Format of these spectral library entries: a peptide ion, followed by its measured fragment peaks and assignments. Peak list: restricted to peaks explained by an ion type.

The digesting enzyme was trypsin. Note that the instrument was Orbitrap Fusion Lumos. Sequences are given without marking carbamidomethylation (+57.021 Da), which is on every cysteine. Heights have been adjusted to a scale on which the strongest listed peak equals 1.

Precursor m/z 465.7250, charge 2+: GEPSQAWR
101.0707[0.03] immonium Q, 102.0546[0.06] immonium E, 157.0967[0.12] internal-PS-CO, 158.0922[0.03] y1-NH3, 159.0762[0.38] a2, 175.1187[0.15] y1
185.0916[0.10] internal-PS, 187.0710[0.21] b2, 295.1398[0.06] internal-PSQ-H2O, 313.1499[0.04] internal-PSQ, 344.1705[0.04] y2-NH3, 361.1976[0.08] y2
363.6871[0.03] y6-H2O 2+, 364.1786[0.05] y6-NH3 2+, 372.6920[0.67] y6 2+, 384.1868[0.05] internal-PSQA, 432.2338[0.23] y3, 542.2781[0.04] y4-H2O
543.2681[0.06] y4-NH3, 560.2921[0.38] y4, 570.2672[0.03] internal-PSQAW, 629.3134[0.06] y5-H2O, 630.2958[0.06] y5-NH3, 647.3240[1.00] y5
726.3647[0.05] y6-H2O, 727.3472[0.05] y6-NH3, 744.3770[1.00] y6
Assignment confidence: very high

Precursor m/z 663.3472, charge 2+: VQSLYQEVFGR
101.0706[0.02] immonium Q, 120.0804[0.03] immonium F, 136.0756[0.07] immonium Y, 173.1281[0.06] internal-SL-CO, 175.1185[0.05] y1, 200.1391[0.02] a2
201.1228[0.03] internal-SL, 211.1077[0.14] b2-NH3, 216.0977[0.04] internal-QS, 228.1338[0.23] b2, 232.1399[0.03] y2, 292.1297[0.03] internal-YQ
297.1560[0.08] b3-H2O, 315.1666[0.10] b3, 362.1803[0.02] y3-NH3, 379.2080[0.09] y3, 478.2777[0.11] y4, 717.3615[0.02] y6-H2O
718.3541[0.04] y6-NH3, 735.3768[0.20] y6, 898.4396[0.45] y7, 1011.5264[0.21] y8, 1080.5403[0.06] y9-H2O, 1098.5566[1.00] y9
1208.6049[0.10] y10-H2O, 1209.5815[0.08] y10-NH3
Assignment confidence: very high